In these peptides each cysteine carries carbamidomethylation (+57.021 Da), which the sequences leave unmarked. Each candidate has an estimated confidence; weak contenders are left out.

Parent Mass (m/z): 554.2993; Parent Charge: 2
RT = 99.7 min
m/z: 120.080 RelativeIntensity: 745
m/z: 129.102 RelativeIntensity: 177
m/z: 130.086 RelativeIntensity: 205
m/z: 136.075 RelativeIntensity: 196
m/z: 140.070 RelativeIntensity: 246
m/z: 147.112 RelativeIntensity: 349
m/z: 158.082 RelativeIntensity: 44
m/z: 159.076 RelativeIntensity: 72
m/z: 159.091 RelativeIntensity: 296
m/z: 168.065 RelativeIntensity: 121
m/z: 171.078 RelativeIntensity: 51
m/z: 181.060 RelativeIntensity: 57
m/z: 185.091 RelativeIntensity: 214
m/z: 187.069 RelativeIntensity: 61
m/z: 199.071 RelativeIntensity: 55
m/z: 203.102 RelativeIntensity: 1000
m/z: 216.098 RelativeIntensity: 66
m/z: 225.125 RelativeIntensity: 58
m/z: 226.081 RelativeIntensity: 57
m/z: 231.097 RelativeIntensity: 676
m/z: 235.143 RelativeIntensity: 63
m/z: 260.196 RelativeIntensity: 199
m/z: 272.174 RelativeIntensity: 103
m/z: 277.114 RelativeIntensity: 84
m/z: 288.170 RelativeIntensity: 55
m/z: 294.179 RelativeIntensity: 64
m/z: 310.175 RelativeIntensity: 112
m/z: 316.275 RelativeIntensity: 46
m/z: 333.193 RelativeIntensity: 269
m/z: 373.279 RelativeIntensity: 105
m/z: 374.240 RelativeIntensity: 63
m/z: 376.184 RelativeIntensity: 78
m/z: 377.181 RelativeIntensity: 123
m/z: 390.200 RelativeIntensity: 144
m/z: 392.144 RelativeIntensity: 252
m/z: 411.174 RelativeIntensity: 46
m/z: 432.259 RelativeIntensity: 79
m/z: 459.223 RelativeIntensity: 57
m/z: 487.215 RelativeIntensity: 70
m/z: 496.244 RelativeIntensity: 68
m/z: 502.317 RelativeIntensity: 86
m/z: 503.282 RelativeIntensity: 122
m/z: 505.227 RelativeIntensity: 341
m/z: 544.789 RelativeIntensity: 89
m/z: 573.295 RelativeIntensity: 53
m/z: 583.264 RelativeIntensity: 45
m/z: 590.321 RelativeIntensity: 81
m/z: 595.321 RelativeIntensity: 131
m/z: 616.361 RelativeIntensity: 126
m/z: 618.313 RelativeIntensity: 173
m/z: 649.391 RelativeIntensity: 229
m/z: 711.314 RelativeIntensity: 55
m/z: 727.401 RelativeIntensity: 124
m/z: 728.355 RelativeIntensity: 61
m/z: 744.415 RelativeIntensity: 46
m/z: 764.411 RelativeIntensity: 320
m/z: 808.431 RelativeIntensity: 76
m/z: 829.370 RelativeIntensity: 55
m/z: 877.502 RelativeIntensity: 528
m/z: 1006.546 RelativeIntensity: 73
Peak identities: 203.102: a2 | 120.080: immonium F | 231.097: b2 | 877.502: y7 | 147.112: y1 | 505.227: int. ELDF | 764.411: y6 | 392.144: int. DFE | 649.391: y5 | 130.086: y1-17 | 260.196: y2 | 129.102: y1-18 | 390.200: int. FEL | 503.282: int. FELI | 373.279: y3 | 502.317: y4 | 376.184: int. LDF | 1006.546: y8
Top candidate: TELDFELIK, probability 99%
Cleavages seen: 8 of 8
From protein: Olfactomedin-4 (OLFM4, Q6UX06)
Protein positions: 152-160
Protein's organism: Homo sapiens
Cleavage: one end was not made by the enzyme

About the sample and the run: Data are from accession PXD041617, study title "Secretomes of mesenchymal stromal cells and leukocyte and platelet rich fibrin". Species: Homo sapiens. Protein digestion was performed with trypsin. Note that the data were acquired on LTQ Orbitrap Elite with HCD fragmentation.